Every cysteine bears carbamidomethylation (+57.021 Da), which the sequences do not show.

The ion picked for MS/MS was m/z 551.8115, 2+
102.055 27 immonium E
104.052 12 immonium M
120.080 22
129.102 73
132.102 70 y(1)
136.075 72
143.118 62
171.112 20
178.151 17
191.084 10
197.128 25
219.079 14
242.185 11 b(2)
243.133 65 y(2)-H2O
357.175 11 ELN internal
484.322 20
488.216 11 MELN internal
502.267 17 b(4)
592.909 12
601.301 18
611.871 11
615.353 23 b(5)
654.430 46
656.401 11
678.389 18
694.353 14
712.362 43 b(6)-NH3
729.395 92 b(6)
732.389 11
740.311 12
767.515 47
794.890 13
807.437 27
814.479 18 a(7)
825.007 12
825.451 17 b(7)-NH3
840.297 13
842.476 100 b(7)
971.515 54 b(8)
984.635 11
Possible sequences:
1. KLMELNLEI (confidence 0.99)
Calculated monoisotopic mass: 1101.6104 Da | Bonds covered: 6 of 8 | Protein: Protein furry homolog-like (FRYL, O94915)

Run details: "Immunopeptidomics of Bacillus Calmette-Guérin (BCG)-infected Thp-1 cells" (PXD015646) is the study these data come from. Conditions of this sample: organism: Homo sapiens infected with Mycobacterium bovis BCG; strain: THP-1; material: macrophage-like cells (PMA-differentiated); treatment: infection with BCG-GFP; extract: HLA class I-bound peptides (W6/32 immunoprecipitation); fraction: pooled odd HPLC fractions. The peptides went into the measurement without being digested by a protease. The measurements were made on Orbitrap Fusion Lumos.